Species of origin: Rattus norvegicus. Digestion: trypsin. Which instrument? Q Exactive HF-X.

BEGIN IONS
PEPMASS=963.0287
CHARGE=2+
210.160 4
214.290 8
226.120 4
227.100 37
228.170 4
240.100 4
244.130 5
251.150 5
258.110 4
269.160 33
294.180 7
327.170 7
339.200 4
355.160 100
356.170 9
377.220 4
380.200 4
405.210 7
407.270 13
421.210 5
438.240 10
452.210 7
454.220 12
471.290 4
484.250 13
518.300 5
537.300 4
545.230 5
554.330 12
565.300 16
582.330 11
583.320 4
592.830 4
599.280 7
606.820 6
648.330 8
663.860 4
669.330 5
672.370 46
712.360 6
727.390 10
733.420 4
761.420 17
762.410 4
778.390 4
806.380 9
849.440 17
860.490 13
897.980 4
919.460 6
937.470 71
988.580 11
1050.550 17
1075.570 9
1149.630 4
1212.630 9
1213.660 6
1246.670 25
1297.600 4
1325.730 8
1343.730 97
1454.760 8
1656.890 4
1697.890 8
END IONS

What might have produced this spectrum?
1. KVPEQPPVLPQLDSQHL, high

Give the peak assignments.
269.160 y2 +HL, 484.250 y4 +SQ, 599.280 y5 +D, 712.360 y6 +L, 937.470 y8 +PQ, 1050.550 y9 +L, 1149.630 y10 +V, 1246.670 y11 +P, 1343.730 y12 +P, 672.370 y12++, 1697.890 y15 +PEQ, 849.440 y15++, 228.170 b2 +KV, 582.330 b5 +PEQ, 988.580 b9, 1656.890 b15, 251.150 y2-H2O, 919.460 y8-H2O, 1325.730 y12-H2O, 663.860 y12-NH3++, 1454.760 y13-NH3, 727.390 y13-H2O++, 210.160 b2-H2O, 565.300 b5-NH3, 554.330 a5, 226.120 internal QP, 227.100 internal PE, 258.110 internal EQ, 294.180 internal PPV, 339.200 internal LPQ, 355.160 internal PEQ, 452.210 internal PEQP, 648.330 internal PEQPPV

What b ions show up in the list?
b2, b5, b9 and b15.

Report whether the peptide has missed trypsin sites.
1 altogether: after K1.

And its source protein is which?
Nucleobindin-1 (Nucb1, Q63083), residues 443 to 459.

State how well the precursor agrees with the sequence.
The theoretical value, m/z 963.0282, yields a relative error of +0.5 ppm.